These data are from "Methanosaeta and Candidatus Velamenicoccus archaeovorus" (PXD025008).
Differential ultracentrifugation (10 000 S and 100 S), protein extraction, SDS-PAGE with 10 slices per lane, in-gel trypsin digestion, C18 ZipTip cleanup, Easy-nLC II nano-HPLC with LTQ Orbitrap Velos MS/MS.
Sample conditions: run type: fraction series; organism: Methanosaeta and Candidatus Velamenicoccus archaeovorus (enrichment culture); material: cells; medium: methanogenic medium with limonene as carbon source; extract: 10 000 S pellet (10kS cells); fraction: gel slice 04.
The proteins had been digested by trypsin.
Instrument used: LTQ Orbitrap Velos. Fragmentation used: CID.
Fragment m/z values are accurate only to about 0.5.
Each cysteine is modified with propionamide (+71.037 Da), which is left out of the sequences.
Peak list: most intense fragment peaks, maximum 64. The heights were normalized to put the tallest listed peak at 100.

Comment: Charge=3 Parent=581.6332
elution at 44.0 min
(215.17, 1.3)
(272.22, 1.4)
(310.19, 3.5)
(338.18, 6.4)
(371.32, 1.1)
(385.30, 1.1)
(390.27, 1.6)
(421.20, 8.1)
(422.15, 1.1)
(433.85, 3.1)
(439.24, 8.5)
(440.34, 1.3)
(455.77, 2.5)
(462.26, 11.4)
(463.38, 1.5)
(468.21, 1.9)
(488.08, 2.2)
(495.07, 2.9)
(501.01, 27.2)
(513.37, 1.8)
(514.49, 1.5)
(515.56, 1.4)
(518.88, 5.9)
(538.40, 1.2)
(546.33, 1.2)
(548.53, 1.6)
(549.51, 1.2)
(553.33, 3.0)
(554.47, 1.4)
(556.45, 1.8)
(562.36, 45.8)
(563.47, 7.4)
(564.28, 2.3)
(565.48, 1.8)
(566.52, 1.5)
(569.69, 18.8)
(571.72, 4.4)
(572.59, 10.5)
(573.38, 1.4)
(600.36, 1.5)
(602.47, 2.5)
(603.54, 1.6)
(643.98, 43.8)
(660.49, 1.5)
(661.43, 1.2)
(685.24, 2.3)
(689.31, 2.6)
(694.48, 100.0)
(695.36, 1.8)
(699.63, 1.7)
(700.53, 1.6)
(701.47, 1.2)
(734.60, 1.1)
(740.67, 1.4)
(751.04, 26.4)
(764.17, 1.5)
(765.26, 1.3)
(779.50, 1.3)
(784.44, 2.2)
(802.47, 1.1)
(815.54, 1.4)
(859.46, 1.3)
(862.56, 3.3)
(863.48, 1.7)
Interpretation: EIITYSLGSPEDYKK, high
Modifications: none; Monoisotopic mass: 1741.8774 Da; Precursor error: +0.2 ppm; Matched intensity: 72%; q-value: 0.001; Observed mass: 1741.878 Da; Order not fixed by the main ion series: E1-I2, S9-E11, D12-K15
Peak annotations:
338.18: b3-H2O+
421.20: y3-NH3+
422.15: y3-NH3+ iso1
433.85: y7++
439.24: b8++ or b4-H2O+
462.26: y8++
501.01: y13+++
518.88: y9++
553.33: y4+
554.47: y4+ iso1
562.36: y10++
643.98: y11++
689.31: b6-H2O+
694.48: y12++
751.04: y13++